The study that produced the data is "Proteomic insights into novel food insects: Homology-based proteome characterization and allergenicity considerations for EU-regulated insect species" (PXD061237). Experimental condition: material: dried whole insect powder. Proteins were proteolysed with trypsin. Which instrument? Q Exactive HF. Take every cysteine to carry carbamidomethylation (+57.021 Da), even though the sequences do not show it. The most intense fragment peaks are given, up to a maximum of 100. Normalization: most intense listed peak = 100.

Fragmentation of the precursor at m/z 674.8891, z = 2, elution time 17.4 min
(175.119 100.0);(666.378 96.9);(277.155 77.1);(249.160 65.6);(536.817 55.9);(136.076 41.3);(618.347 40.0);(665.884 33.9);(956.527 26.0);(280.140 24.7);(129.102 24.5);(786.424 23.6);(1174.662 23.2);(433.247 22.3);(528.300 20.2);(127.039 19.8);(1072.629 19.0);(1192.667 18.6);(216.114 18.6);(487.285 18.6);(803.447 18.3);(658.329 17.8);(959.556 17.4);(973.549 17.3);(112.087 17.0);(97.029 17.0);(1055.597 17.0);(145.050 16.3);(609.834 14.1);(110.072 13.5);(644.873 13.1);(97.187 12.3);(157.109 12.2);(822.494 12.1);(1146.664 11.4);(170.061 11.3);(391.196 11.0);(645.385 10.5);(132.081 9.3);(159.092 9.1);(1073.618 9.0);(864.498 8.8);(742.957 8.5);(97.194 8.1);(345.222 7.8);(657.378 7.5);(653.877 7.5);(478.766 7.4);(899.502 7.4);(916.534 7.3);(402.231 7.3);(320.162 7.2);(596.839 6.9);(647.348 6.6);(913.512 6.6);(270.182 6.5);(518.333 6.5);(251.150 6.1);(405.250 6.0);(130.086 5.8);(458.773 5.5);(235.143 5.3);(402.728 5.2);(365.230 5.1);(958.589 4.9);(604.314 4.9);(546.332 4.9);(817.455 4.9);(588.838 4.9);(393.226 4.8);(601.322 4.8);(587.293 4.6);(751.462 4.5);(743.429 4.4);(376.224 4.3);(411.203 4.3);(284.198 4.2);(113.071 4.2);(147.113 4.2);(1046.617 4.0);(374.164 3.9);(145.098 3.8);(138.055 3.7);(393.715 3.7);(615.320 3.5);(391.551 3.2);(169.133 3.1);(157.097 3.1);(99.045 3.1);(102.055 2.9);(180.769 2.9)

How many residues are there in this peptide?
12 residues.

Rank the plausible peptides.
IYVGIKAGRSER [high]

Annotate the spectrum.
102.055: imm(E), 112.087: imm(R-NH3), 129.102: int. VG-CO, 136.076: imm(Y), 157.097: int. VG, 157.109: y1-H2O+, 175.119: y1+, 249.160: a2+, 270.182: int. VGI, 277.155: b2+, 320.162: int. YVG, 374.164: y3-NH3+, 376.224: b3+, 391.196: y3+, 393.226: b8-NH3++, 393.715: y7-NH3++, 402.231: y7++, 405.250: a4+, 433.247: b4+, 458.773: y8++, 478.766: y9-NH3++, 487.285: y9++, 518.333: a5+, 528.300: y10-NH3++, 536.817: y10++, 546.332: b5+, 587.293: y5-NH3+, 604.314: y5+, 609.834: y11-NH3++, 618.347: y11++, 658.329: y6-NH3+, 665.884: precursor-H2O++, 666.378: precursor-NH3++, 786.424: y7-NH3+, 803.447: y7+, 899.502: y8-NH3+, 916.534: y8+, 956.527: y9-NH3+, 958.589: b9+, 973.549: y9+, 1055.597: y10-NH3+, 1072.629: y10+, 1146.664: a11+, 1174.662: b11+